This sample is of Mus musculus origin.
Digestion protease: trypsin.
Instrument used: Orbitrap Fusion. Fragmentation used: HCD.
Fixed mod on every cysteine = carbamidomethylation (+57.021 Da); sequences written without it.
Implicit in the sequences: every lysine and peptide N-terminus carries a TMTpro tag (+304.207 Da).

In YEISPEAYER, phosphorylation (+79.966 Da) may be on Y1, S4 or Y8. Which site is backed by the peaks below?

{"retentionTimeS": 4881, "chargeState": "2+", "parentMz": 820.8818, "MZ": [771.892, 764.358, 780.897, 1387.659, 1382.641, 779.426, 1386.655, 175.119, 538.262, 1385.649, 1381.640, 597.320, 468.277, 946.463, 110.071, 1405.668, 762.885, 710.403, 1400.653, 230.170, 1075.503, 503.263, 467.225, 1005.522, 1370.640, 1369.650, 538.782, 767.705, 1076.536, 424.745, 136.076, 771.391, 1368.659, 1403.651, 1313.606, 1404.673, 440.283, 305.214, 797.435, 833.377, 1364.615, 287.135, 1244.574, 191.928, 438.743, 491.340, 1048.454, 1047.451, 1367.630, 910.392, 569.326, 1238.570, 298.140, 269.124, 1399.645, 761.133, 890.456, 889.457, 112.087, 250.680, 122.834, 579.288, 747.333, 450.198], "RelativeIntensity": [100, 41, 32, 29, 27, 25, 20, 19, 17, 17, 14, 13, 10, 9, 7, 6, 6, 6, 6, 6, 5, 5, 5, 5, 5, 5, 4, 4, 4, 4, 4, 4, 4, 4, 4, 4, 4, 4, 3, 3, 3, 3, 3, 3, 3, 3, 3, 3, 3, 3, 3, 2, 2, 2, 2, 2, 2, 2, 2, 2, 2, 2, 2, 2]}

S4 carries the modification: YEIS(ph)PEAYER. The assignment to S4 agrees with b1 at 468.277, b2 at 597.320 and b3 at 710.403, while the assignment to Y1 does not. S4 fits y3 at 467.225, y4 at 538.262 and y6 at 764.358; the alternative, Y8, fails to.

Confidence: 0.99
Assigned peaks: imm(R-NH3) = 112.087, imm(Y) = 136.076, y1 = 175.119, y2-NH3 = 287.135, int PEA = 298.140, tag ion = 305.214, a1 = 440.283, y3-NH3 = 450.198, y3 = 467.225, b1 = 468.277, y4 = 538.262, a2 = 569.326, b2 = 597.320, b3 = 710.403, y6-NH3 = 747.333, y6 = 764.358, prec-H3PO4^2 = 771.892, b4-H3PO4 = 779.426, y7-H3PO4 = 833.377, y8-H3PO4 = 946.463, b6-H3PO4 = 1005.522, y9-H3PO4 = 1075.503, b9-H3PO4 = 1368.659